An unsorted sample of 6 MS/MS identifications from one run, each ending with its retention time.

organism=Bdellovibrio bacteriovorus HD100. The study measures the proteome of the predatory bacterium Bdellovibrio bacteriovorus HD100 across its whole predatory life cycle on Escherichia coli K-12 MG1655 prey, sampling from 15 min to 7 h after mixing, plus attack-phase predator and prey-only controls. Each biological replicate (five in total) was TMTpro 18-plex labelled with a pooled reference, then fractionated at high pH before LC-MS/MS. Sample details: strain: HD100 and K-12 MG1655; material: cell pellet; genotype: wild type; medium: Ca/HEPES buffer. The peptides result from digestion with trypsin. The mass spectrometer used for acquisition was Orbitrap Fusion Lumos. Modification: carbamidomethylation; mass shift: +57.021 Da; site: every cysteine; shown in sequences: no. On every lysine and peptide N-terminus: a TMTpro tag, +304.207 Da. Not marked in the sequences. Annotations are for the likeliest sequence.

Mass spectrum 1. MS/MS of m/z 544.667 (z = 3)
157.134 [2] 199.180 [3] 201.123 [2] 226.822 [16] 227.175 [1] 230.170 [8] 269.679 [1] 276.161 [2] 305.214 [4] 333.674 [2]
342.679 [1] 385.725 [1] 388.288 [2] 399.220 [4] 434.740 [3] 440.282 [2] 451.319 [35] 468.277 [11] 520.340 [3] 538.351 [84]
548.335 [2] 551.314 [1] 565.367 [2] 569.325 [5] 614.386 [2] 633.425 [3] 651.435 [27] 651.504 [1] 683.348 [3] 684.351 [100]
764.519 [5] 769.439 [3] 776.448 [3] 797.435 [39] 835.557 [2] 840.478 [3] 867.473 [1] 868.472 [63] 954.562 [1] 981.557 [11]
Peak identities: 451.32 is y1, 538.35 is y2, 269.68 is y2^2+, 651.44 is y3, 764.52 is y4, 835.56 is y5, 468.28 is b1, 569.33 is b2, 684.35 is b3, 797.44 is b4, 868.47 is b5, 981.56 is b6, 520.34 is y2-H2O, 633.43 is y3-H2O, 551.31 is b2-H2O, 440.28 is a1, 769.44 is a4, 840.48 is a5, 199.18 is int. LL-CO, 201.12 is int. LS, 227.18 is int. LL, 305.21 is tag ion
Top candidate: YTDIALLSK
Match probability: 99%
tR = 77.3 min

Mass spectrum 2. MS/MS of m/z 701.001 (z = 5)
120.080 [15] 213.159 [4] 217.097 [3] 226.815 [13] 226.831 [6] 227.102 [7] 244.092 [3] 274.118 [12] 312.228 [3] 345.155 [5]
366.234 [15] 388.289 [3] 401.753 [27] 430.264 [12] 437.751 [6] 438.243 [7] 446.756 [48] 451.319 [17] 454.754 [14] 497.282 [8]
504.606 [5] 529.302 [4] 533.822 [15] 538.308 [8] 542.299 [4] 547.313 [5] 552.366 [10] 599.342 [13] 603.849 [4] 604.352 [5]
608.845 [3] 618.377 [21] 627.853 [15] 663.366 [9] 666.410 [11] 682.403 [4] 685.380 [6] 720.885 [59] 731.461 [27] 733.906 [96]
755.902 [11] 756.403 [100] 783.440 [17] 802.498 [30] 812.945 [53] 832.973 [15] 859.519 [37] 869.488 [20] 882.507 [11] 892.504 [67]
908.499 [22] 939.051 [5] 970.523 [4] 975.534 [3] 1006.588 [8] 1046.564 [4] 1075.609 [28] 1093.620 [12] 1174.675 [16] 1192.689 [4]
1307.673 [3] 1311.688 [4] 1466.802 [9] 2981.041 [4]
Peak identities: 497.28 is y4, 603.85 is y7^2+, 685.38 is y8^2+, 1466.80 is y9, 733.91 is y9^2+, 783.44 is y10^2+, 832.97 is y11^2+, 882.51 is y12^2+, 939.05 is y13^2+, 533.82 is b4^2+, 599.34 is b5^2+, 627.85 is b6^2+, 663.37 is b7^2+, 720.89 is b8^2+, 756.40 is b9^2+, 812.95 is b10^2+, 869.49 is b11^2+, 213.16 is int. LV, 244.09 is int. GAD, 312.23 is int. LVV, 970.52 is int. PYYNK, 604.35 is y7^2+ isotope
Top candidate: KAEEMGADAILVVVPYYNKPPQR
Match probability: 99%
tR = 82.4 min

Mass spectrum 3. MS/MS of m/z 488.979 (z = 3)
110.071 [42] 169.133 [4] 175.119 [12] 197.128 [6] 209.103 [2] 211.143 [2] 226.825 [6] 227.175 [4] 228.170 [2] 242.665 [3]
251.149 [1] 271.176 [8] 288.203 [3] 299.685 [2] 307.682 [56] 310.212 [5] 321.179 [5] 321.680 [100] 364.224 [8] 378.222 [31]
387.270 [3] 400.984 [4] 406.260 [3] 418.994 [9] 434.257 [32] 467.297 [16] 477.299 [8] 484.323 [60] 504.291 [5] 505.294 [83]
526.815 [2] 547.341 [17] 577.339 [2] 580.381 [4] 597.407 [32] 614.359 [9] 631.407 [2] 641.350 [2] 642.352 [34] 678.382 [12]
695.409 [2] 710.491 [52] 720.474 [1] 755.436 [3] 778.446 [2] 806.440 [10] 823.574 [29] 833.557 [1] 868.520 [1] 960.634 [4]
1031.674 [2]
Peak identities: 175.12 is y1, 288.20 is y2, 387.27 is y3, 484.32 is y4, 242.67 is y4^2+, 597.41 is y5, 710.49 is y6, 823.57 is y7, 960.63 is y8, 1031.67 is y9, 434.26 is b1, 505.29 is b2, 642.35 is b3, 321.68 is b3^2+, 755.44 is b4, 378.22 is b4^2+, 868.52 is b5, 271.18 is y2-NH3, 467.30 is y4-NH3, 580.38 is y5-NH3, 406.26 is a1, 477.30 is a2, 614.36 is a3, 169.13 is int. PV-CO, 197.13 is int. PV, 209.10 is int. AH, 211.14 is int. LP, 227.18 is int. LL, 251.15 is int. HL, 310.21 is int. LPV, 110.07 is imm H
Top candidate: EAHLLLPVIR
Match probability: 99%
tR = 73.3 min

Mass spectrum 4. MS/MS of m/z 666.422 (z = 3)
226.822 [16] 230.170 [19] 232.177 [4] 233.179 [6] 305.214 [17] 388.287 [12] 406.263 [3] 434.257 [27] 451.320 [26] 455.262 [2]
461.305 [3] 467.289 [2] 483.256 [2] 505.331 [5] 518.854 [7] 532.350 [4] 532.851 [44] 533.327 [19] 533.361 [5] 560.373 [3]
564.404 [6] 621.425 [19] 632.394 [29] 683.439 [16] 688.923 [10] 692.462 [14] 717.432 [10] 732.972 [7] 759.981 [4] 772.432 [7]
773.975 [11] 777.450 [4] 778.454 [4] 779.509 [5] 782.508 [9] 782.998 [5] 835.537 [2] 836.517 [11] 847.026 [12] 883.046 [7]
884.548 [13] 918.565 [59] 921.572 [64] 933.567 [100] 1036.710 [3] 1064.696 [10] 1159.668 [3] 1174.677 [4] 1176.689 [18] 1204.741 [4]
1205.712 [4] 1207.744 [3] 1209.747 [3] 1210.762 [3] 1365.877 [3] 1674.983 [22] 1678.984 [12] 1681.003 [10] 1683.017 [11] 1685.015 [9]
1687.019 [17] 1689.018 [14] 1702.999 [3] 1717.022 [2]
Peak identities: 451.32 is y1, 564.40 is y2, 621.43 is y3, 692.46 is y4, 836.52 is y6, 933.57 is y7, 467.29 is y7^2+, 1365.88 is y8, 683.44 is y8^2+, 732.97 is y9^2+, 782.51 is y10^2+, 434.26 is b1, 533.33 is b2, 632.39 is b3, 1064.70 is b4, 532.85 is b4^2+, 688.92 is b8^2+, 717.43 is b9^2+, 773.98 is b10^2+, 406.26 is a1, 505.33 is a2, 483.26 is int. PGSAGL, 305.21 is tag ion
Top candidate: EVVKPGSAGLK
Match probability: 99%
tR = 54.7 min

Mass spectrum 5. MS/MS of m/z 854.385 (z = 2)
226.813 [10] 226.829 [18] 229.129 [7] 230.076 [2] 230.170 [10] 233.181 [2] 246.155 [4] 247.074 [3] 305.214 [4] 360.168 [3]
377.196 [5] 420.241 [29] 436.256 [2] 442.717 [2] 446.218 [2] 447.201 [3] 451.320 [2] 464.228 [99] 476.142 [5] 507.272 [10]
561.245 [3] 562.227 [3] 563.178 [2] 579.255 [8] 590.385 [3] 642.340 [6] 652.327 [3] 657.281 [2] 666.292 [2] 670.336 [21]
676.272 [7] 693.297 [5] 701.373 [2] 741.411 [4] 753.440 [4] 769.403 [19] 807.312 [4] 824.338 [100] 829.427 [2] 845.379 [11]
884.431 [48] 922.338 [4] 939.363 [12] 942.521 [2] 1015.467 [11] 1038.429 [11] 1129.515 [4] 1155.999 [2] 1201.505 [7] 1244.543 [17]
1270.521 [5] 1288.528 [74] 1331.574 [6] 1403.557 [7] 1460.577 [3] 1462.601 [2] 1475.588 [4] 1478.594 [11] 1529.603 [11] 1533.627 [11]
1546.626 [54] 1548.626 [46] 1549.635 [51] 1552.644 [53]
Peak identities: 246.16 is y2, 377.20 is y3, 464.23 is y4, 579.26 is y5, 693.30 is y6, 824.34 is y7, 939.36 is y8, 1038.43 is y9, 1201.51 is y10, 1288.53 is y11, 420.24 is b1, 507.27 is b2, 670.34 is b3, 769.40 is b4, 884.43 is b5, 1015.47 is b6, 1129.52 is b7, 1244.54 is b8, 1331.57 is b9, 1462.60 is b10, 229.13 is y2-NH3, 360.17 is y3-NH3, 446.22 is y4-H2O, 447.20 is y4-NH3, 561.25 is y5-H2O, 562.23 is y5-NH3, 676.27 is y6-NH3, 807.31 is y7-NH3, 922.34 is y8-NH3, 1270.52 is y11-H2O, 652.33 is b3-H2O, 642.34 is a3, 741.41 is a4, 845.38 is parent-H2O^2+, 230.08 is int. ND, 247.07 is int. DM, 476.14 is int. DMND, 305.21 is tag ion
Top candidate: DSYVDMNDSMAR
Match probability: 99%
tR = 52.2 min

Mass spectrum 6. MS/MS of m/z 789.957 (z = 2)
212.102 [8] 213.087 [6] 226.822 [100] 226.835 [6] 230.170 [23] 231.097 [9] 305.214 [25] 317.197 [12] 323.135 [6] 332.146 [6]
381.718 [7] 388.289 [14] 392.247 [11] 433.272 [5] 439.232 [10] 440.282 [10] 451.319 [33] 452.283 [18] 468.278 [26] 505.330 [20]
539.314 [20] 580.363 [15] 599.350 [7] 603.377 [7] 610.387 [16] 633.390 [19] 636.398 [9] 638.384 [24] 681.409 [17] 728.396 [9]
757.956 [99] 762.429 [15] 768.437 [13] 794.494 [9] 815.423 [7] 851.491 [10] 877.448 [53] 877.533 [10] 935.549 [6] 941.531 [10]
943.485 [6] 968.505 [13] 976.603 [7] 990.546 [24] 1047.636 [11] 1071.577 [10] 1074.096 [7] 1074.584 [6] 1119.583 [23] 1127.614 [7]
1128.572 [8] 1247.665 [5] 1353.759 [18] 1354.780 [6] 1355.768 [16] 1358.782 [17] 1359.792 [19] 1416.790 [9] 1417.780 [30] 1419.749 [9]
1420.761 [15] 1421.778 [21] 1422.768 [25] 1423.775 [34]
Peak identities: 451.32 is y1, 580.36 is y2, 681.41 is y3, 794.49 is y4, 941.53 is y5, 468.28 is b1, 539.31 is b2, 638.38 is b3, 877.53 is y5-CH4SO, 976.60 is y6-CH4SO, 1047.64 is y7-CH4SO, 935.55 is b6-CH4SO, 440.28 is a1, 610.39 is a3, 757.96 is parent-CH4SO^2+, 305.21 is tag ion
Top candidate: YAVM(ox)LTEK
Match probability: 99%
tR = 61.9 min